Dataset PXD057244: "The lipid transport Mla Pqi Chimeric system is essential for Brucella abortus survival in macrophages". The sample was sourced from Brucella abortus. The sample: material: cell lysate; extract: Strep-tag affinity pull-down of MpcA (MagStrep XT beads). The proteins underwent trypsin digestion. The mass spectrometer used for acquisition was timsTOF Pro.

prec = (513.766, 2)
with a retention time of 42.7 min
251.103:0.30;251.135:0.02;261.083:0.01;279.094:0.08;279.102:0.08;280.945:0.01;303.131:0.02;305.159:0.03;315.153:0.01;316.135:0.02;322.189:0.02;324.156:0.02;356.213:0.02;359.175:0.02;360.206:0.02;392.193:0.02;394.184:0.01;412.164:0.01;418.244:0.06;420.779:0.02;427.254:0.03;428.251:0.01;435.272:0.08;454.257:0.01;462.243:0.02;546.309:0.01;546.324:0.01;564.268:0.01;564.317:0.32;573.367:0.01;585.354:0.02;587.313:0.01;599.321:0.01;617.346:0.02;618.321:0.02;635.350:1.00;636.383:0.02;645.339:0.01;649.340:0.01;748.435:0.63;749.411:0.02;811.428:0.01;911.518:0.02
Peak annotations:
322.189  y_2
435.272  y_3
564.317  y_4
635.350  y_5
748.435  y_6
279.094  b_2
305.159  y_2-NH3
418.244  y_3-NH3
546.309  y_4-H2O
617.346  y_5-H2O
618.321  y_5-NH3
261.083  b_2-H2O
251.103  a_2
427.254  int(IAEL)
Putative peptide: DYIAELFR, probability 0.99
Mods: none | Molecular formula: C48H71N11O14 | Theoretical neutral mass: 1025.5182 Da | Share of listed intensity explained: 83% | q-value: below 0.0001 | Organism: Brucella abortus | Stretches of unproven order: D1-Y2, F7-R8